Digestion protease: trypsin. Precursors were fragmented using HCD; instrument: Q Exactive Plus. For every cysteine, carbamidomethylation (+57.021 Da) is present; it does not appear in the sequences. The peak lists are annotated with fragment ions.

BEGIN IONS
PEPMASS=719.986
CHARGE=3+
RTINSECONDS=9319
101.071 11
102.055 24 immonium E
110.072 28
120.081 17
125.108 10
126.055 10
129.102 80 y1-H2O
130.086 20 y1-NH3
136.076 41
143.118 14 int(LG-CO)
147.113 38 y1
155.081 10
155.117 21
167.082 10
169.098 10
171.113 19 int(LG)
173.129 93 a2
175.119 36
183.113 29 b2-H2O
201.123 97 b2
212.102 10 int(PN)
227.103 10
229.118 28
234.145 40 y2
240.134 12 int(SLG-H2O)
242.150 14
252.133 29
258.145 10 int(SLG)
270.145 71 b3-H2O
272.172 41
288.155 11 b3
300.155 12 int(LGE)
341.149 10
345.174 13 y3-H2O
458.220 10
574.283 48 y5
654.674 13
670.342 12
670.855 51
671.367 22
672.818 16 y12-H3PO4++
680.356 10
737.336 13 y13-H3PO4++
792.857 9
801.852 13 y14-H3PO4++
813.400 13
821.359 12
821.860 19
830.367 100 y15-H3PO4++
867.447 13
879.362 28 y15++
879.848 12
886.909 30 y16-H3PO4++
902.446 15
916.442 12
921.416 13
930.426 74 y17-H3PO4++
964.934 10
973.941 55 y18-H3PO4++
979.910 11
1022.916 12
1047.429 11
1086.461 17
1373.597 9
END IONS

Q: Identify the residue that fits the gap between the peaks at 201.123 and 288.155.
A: Observed difference: 87.032. Matching residue: serine (S). Residue mass: 87.032.

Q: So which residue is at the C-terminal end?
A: Lysine (K).

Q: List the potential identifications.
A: LSSLGEEMREDGLS[Phospho]PNESK
P(correct): 99%
Could also be: none in contention

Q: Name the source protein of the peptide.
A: S100P-binding protein (S100PBP, Q96BU1), residues 174 to 192.

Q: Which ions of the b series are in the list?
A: b2 and b3.

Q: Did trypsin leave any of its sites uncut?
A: The number of missed sites is 1: after R9.